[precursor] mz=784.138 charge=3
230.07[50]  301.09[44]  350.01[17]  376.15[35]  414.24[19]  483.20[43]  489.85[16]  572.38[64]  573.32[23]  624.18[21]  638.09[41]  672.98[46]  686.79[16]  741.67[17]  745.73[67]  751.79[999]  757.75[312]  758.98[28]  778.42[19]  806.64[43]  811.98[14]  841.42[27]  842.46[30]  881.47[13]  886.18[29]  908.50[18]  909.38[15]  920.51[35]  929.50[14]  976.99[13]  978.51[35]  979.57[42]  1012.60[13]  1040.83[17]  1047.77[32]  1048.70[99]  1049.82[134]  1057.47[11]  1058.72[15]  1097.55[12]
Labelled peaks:
301.09 → b1+
376.15 → y1+
414.24 → b2+
483.20 → b3-H3PO4+
572.38 → y3+
573.32 → y3+ iso1
624.18 → y9++
638.09 → b11-H3PO4++
672.98 → y10++
751.79 → precursor-H3PO4+++
806.64 → y13++
841.42 → b15-H3PO4++
842.46 → y14++
920.51 → y16-H3PO4++
978.51 → y7+
Best hit: (+229.16)-ALS(+79.97)SAGPIPIRPPIVPVK(+229.16) [medium, 75%]; (+229.16)-ALSS(+79.97)AGPIPIRPPIVPVK(+229.16) [very low, 25%]
Positional isomers that this scan does not fully resolve.
Protein match: Protein MTSS 2 (MTSS2, Q765P7)
Species: Homo sapiens

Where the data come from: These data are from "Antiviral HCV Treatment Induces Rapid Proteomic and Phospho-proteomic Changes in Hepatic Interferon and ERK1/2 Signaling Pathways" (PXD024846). Species of origin: Homo sapiens. Sample details: material: liver biopsy; clinical group: chronic hepatitis C virus infection; treatment: before and after direct-acting antiviral therapy mixed in TMT plex. For these measurements the instrument was Orbitrap Fusion. Fragment m/z values are accurate only to about 0.5.